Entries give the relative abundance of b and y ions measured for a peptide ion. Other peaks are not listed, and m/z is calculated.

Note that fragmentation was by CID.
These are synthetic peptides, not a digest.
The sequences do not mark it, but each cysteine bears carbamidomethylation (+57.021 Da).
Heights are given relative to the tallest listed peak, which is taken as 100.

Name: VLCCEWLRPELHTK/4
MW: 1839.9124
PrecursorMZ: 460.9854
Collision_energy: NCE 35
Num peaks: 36
147.11 1 y1
166.77 1 y4(3+)
193.11 1 y3(2+)
209.79 1 y5(3+)
213.16 6 b2
242.14 1 y6(3+)
248.16 1 y2
249.66 3 y4(2+)
294.17 1 y7(3+)
314.18 1 y5(2+)
362.70 1 y6(2+)
373.19 2 b3
385.22 2 y3
440.75 3 y7(2+)
490.25 5 y11(3+)
497.30 8 y8(2+)
498.30 1 y4
531.93 1 b12(3+)
533.22 1 b4
543.59 100 y12(3+)
559.27 1 b8(2+)
565.61 1 b13(3+)
581.29 17 y13(3+)
590.34 5 y9(2+)
627.35 1 y5
654.86 2 y10(2+)
662.26 2 b5
672.32 2 b10(2+)
724.40 1 y6
728.86 1 b11(2+)
734.87 2 y11(2+)
848.34 1 b6
871.43 1 y13(2+)
880.50 1 y7
961.43 1 b7
1117.53 1 b8

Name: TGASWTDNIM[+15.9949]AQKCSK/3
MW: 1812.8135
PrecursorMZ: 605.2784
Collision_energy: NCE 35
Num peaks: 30
230.11 6 b3
234.14 1 y2
317.15 4 b4
361.19 1 y6(2+)
394.18 1 y3
434.70 1 y7(2+)
491.25 1 y8(2+)
503.22 4 b5
522.27 1 y4
548.27 7 y9(2+)
605.78 1 y10(2+)
650.33 1 y5
656.31 41 y11(2+)
719.30 1 b7
721.37 1 y6
749.34 45 y12(2+)
790.85 1 b14(2+)
792.86 100 y13(2+)
828.38 53 y14(2+)
833.34 2 b8
834.36 2 b15(2+)
856.89 17 y15(2+)
868.40 1 y7
946.43 1 b9
981.49 1 y8
1093.46 1 b10
1095.53 1 y9
1210.56 1 y10
1292.56 1 b12
1311.60 1 y11

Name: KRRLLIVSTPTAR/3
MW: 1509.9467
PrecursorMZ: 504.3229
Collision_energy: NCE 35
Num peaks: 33
143.11 1 b2(2+)
175.12 22 y1
221.16 5 b3(2+)
222.63 7 y4(2+)
246.16 5 y2
273.16 2 y5(2+)
277.70 8 b4(2+)
285.20 3 b2
316.67 1 y6(2+)
334.24 15 b5(2+)
347.20 9 y3
366.21 2 y7(2+)
390.78 17 b6(2+)
440.32 26 b7(2+)
441.30 4 b3
444.26 82 y4
534.36 16 b9(2+)
535.83 2 y10(2+)
545.30 25 y5
554.39 3 b4
632.34 100 y6
633.41 58 b11(2+)
667.47 3 b5
668.92 82 b12(2+)
691.93 2 y12(2+)
731.40 47 y7
780.56 2 b6
844.49 11 y8
879.63 1 b7
957.57 5 y9
1067.70 1 b9
1070.66 3 y10
1265.81 1 b11

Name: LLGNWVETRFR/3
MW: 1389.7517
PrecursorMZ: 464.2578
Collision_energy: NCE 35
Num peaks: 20
175.12 1 y1
227.18 8 b2
284.20 1 b3
290.17 2 y4(2+)
322.19 1 y2
354.69 1 y5(2+)
398.24 1 b4
404.23 1 y6(2+)
478.29 1 y3
497.27 2 y7(2+)
535.29 1 b9(2+)
554.29 2 y8(2+)
579.34 1 y4
582.80 100 y9(2+)
608.83 1 b10(2+)
639.34 12 y10(2+)
683.39 1 b6
708.38 1 y5
807.45 1 y6
812.43 1 b7

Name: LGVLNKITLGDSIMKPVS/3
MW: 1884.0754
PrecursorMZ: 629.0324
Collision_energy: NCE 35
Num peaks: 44
205.12 1 y2
270.18 4 b3
281.16 1 y5(2+)
302.17 15 y3
313.21 1 b6(2+)
337.70 3 y6(2+)
381.21 2 y7(2+)
383.27 5 b4
420.27 3 b8(2+)
430.27 17 y4
467.24 1 y9(2+)
476.81 3 b9(2+)
497.31 9 b5
505.32 6 b10(2+)
523.78 5 y10(2+)
561.31 89 y5
562.84 45 b11(2+)
574.30 6 y11(2+)
606.35 39 b12(2+)
625.40 1 b6
662.90 30 b13(2+)
674.39 21 y6
694.89 5 y13(2+)
728.42 20 b14(2+)
738.49 10 b7
751.92 18 y14(2+)
761.42 14 y7
792.46 46 b15(2+)
808.46 23 y15(2+)
839.53 12 b8
857.99 7 y16(2+)
876.45 11 y8
886.50 15 y17(2+)
890.52 100 b17(2+)
933.47 12 y9
952.62 7 b9
1009.64 3 b10
1046.56 2 y10
1124.67 3 b11
1147.60 1 y11
1211.70 2 b12
1260.69 1 y12
1324.78 2 b13
1455.82 1 b14

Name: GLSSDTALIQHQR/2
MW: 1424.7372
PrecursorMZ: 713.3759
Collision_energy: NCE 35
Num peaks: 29
258.14 4 b3
303.18 17 y2
345.18 1 b4
397.74 2 y6(2+)
433.25 1 y7(2+)
440.24 45 y3
460.20 4 b5
483.78 18 y8(2+)
541.29 8 y9(2+)
561.25 4 b6
562.29 2 b11(2+)
568.30 100 y4
584.81 23 y10(2+)
626.32 2 b12(2+)
628.32 48 y11(2+)
632.29 16 b7
681.38 83 y5
684.87 23 y12(2+)
745.37 18 b8
794.46 56 y6
858.46 18 b9
865.50 35 y7
966.55 37 y8
986.52 5 b10
1081.57 11 y9
1123.57 21 b11
1168.61 5 y10
1251.63 8 b12
1255.64 8 y11

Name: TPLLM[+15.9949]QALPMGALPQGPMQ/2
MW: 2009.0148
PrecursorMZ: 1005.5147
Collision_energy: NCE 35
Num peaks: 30
312.19 1 b3
375.17 3 y3
425.28 1 b4
432.19 10 y4
560.25 1 y5
572.31 2 b5
657.30 100 y6
700.37 2 b6
770.39 21 y7
771.41 14 b7
841.42 4 y8
884.49 74 b8
898.45 12 y9
981.54 3 b9
1029.49 2 y10
1112.58 7 b10
1126.54 97 y11
1169.61 4 b11
1239.62 10 y12
1240.64 23 b12
1310.66 2 y13
1353.73 98 b13
1438.72 1 y14
1450.78 1 b14
1578.84 8 b15
1585.75 2 y15
1635.86 2 b16
1698.84 1 y16
1732.91 1 b17
1863.95 1 b18

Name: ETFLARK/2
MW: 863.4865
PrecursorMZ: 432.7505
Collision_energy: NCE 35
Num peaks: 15
147.11 46 y1
231.10 25 b2
244.17 18 y4(2+)
303.21 59 y2
317.71 48 y5(2+)
359.70 41 b6(2+)
368.23 99 y6(2+)
374.25 100 y3
378.17 33 b3
487.34 50 y4
491.25 26 b4
562.29 27 b5
634.40 72 y5
718.39 66 b6
735.45 64 y6

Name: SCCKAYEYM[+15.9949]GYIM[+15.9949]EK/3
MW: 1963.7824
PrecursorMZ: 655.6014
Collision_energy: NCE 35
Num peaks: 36
212.10 1 y3(2+)
248.07 8 b2
276.16 2 y2
304.12 1 b5(2+)
350.17 2 y5(2+)
385.65 3 b6(2+)
408.10 3 b3
423.19 20 y3
450.17 6 b7(2+)
452.20 24 y7(2+)
531.70 32 b8(2+)
533.73 64 y8(2+)
536.20 41 b4
536.27 41 y4
605.22 57 b9(2+)
607.23 7 b5
633.73 10 b10(2+)
679.79 8 y10(2+)
699.34 16 y5
715.26 24 b11(2+)
715.30 24 y11(2+)
756.36 97 y6
770.30 17 b6
779.35 11 y12(2+)
845.32 9 b13(2+)
859.37 100 y13(2+)
899.34 34 b7
903.40 28 y7
909.85 12 b14(2+)
939.38 1 y14(2+)
1062.40 14 b8
1066.46 9 y8
1195.50 1 y9
1209.44 1 b9
1266.46 1 b10
1542.61 1 b12

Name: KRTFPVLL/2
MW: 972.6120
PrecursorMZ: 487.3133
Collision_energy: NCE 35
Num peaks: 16
245.19 17 y2
267.16 1 b4(2+)
285.20 1 b2
315.69 1 b5(2+)
344.25 1 y3
365.22 13 b6(2+)
386.25 1 b3
421.77 100 b7(2+)
441.31 5 y4
533.32 8 b4
588.38 1 y5
630.37 2 b5
689.42 1 y6
729.44 40 b6
842.52 8 b7
845.52 1 y7

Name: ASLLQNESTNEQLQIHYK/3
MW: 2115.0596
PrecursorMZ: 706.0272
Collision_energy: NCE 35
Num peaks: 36
224.12 1 y3(2+)
272.16 5 b3
310.18 2 y2
385.24 8 b4
401.23 2 y6(2+)
447.24 3 y3
465.26 1 y7(2+)
513.30 4 b5
560.32 4 y4
586.81 2 y9(2+)
627.35 2 b6
637.33 3 y10(2+)
680.85 17 y11(2+)
688.38 15 y5
745.37 13 y12(2+)
756.39 2 b7
801.46 2 y6
802.39 67 y13(2+)
843.42 1 b8
866.42 100 y14(2+)
903.95 1 b16(2+)
922.96 72 y15(2+)
929.52 6 y7
944.47 1 b9
979.50 17 y16(2+)
985.48 2 b17(2+)
1023.02 1 y17(2+)
1058.51 1 b10
1058.56 1 y8
1172.61 1 y9
1187.55 1 b11
1273.65 2 y10
1315.61 1 b12
1360.69 1 y11
1489.73 1 y12
1556.76 1 b14

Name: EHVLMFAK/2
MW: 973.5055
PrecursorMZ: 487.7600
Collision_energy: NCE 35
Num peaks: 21
147.11 1 y1
218.15 1 y2
240.13 1 b4(2+)
248.63 1 y4(2+)
267.11 4 b2
305.18 1 y5(2+)
305.65 1 b5(2+)
354.71 1 y6(2+)
365.22 6 y3
366.18 4 b3
379.19 1 b6(2+)
414.71 1 b7(2+)
423.24 5 y7(2+)
479.26 100 b4
496.26 9 y4
609.34 15 y5
610.30 4 b5
708.41 17 y6
757.37 1 b6
828.41 1 b7
845.47 1 y7

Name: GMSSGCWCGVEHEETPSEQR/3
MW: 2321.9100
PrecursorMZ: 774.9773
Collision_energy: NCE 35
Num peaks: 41
260.13 1 y4(2+)
276.10 6 b3
303.18 5 y2
308.66 2 y5(2+)
359.18 2 y6(2+)
363.13 2 b4
420.15 1 b5
423.70 1 y7(2+)
432.22 1 y3
488.22 1 y8(2+)
519.25 2 y4
556.75 11 y9(2+)
580.19 4 b6
616.30 19 y5
621.27 6 y10(2+)
670.81 8 y11(2+)
674.75 3 b12(2+)
699.32 39 y12(2+)
717.35 15 y6
739.27 9 b13(2+)
766.26 39 b7
779.33 5 y13(2+)
803.79 6 b14(2+)
846.40 8 y7
926.30 5 b8
946.36 1 b17(2+)
975.44 6 y8
980.90 83 y16(2+)
983.32 3 b9
1010.88 7 b18(2+)
1067.93 100 y18(2+)
1082.39 2 b10
1112.50 3 y9
1133.45 1 y19(2+)
1211.43 1 b11
1241.54 1 y10
1340.61 1 y11
1348.49 1 b12
1397.63 1 y12
1606.57 1 b14
1707.62 1 b15

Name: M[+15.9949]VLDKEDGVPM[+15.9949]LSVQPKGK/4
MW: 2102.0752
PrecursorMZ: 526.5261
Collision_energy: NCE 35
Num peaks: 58
166.62 1 y3(2+)
186.45 1 y5(3+)
204.13 1 y2
215.14 1 y4(2+)
219.47 7 y6(3+)
247.11 4 b2
248.49 1 y7(3+)
279.17 1 y5(2+)
286.18 1 y8(3+)
302.16 1 b5(2+)
328.71 1 y6(2+)
332.23 1 y3
335.19 1 y9(3+)
360.20 3 b3
366.68 1 b6(2+)
367.54 66 y10(3+)
372.22 1 y7(2+)
400.57 1 y11(3+)
424.20 4 b7(2+)
429.28 11 y4
452.71 5 b8(2+)
457.91 1 y13(3+)
475.22 2 b4
502.24 21 b9(2+)
502.28 21 y9(2+)
543.63 2 y15(3+)
550.77 100 b10(2+)
550.81 100 y10(2+)
557.34 3 y5
581.97 9 y16(3+)
600.34 1 y11(2+)
603.32 1 b5
624.29 3 b11(2+)
628.86 4 y12(2+)
653.00 6 b18(3+)
656.41 6 y6
680.83 1 b12(2+)
686.37 3 y13(2+)
724.34 1 b13(2+)
732.36 1 b6
743.44 3 y7
750.89 1 y14(2+)
773.88 1 b14(2+)
814.94 1 y15(2+)
837.91 1 b15(2+)
847.39 1 b7
856.53 2 y8
872.45 1 y16(2+)
886.43 1 b16(2+)
904.41 8 b8
928.99 1 y17(2+)
978.53 1 y18(2+)
978.99 1 b18(2+)
1003.48 11 b9
1003.56 11 y9
1100.53 1 b10
1100.61 1 y10
1360.65 1 b12